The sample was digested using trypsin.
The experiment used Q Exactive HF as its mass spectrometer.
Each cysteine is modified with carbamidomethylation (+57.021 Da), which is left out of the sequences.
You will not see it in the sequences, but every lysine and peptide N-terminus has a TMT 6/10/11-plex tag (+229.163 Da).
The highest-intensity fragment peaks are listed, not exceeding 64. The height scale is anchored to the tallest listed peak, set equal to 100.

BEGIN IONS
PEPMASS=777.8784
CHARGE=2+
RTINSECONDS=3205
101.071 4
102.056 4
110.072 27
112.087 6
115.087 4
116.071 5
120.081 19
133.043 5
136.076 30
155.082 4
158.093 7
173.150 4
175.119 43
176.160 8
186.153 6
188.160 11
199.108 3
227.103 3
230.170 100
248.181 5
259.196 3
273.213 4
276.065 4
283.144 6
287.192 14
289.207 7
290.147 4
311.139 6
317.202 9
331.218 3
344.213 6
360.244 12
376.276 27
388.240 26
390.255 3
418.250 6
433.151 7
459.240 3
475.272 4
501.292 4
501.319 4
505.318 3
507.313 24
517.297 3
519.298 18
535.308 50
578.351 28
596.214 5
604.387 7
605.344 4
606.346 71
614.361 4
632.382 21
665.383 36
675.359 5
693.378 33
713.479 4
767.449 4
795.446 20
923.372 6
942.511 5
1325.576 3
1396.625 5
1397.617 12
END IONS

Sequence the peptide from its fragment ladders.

A neutral mass of 1553.742 Da follows from the precursor at m/z 777.8784 with charge 2+.

Stepping through the y ions from the C-terminus, beginning from water plus a proton (19.018):
y1 175.119: +156.101 = R
y2 290.147: +115.028 = D
y 923.372: +633.225 = a gap, not read here
MH+ exceeds the last y ion by 631.38, corresponding to a gap, not read here

b ladder as read from the N-terminus, with a proton (1.007) as the base:
b1 317.202: +316.195 = S with the terminal +229.16
b2 418.250: +101.048 = T
b3 519.298: +101.048 = T
b4 632.382: +113.084 = L/I
b5 795.446: +163.064 = Y
b6 942.511: +147.065 = F

Across the two ladders, b 942.511 to the complement of y 290.147: 323.10 = a gap, perhaps C(+57.02) + Y

From these steps alone: STTLYF[gap 323.10]DR. L stands for leucine or isoleucine, which have the same mass.

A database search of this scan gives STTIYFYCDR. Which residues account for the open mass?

323.10: YC[+57.0215], 323.094 by calculation
The whole peptide comes to 1553.739 Da, against 1553.742 measured.

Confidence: confident
Annotation: immonium R-NH3 112.087 | immonium F 120.081 | immonium C(cam) 133.043 | immonium Y 136.076 | y1-NH3 158.093 | y1 175.119 | tag ion 230.170 | a1 289.207 | y2 290.147 | b1 317.202 | a2 390.255 | b2 418.250 | y3-NH3 433.151 | b3-H2O 501.292 | b3 519.298 | y4-NH3 596.214 | a4 604.387 | b4 632.382 | a5 767.449 | b5 795.446 | y6 923.372 | b6 942.511